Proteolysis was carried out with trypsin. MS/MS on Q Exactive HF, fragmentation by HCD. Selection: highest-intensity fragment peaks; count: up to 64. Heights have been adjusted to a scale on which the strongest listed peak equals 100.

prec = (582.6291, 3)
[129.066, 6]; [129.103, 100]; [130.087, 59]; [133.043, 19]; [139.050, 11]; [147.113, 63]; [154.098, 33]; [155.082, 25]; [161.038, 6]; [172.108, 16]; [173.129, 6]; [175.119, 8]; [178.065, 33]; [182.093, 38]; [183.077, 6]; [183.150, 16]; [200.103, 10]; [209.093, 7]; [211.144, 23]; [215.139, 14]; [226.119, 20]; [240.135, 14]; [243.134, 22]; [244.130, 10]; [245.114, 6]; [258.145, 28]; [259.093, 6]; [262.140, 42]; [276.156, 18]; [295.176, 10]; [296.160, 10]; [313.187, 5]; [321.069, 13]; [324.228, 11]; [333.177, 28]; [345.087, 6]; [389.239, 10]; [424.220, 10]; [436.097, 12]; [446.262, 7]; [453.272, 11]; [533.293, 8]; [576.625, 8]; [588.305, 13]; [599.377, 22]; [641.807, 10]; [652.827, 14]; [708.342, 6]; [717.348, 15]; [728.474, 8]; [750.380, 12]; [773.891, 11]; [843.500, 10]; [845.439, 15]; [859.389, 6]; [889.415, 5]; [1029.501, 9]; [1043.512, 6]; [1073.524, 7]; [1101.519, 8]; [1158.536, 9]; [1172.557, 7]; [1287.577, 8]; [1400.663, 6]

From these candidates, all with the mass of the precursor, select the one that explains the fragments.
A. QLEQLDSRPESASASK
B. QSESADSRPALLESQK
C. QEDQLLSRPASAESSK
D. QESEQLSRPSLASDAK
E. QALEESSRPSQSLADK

E, sequence QALEESSRPSQSLADK.

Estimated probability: 99%
Fragment annotation:
ion	m/z
y1-18	129.103
y1-17	130.087
y1	147.113
a2	172.108
b2-18	182.093
b2-17	183.077
b2	200.103
internal LE-28	215.139
internal LE	243.134
y2-18	244.130
y2-17	245.114
y5-18^2	258.145
internal EE	259.093
y2	262.140
b3-18	295.176
b3-17	296.160
b3	313.187
y3	333.177
b4-18	424.220
y4	446.262
y5	533.293
prec-18^3	576.625
y11^2	588.305
b12-18^2	641.807
y12^2	652.827
y13-18^2	708.342
y13^2	717.348
y14^2	773.891
y8	845.439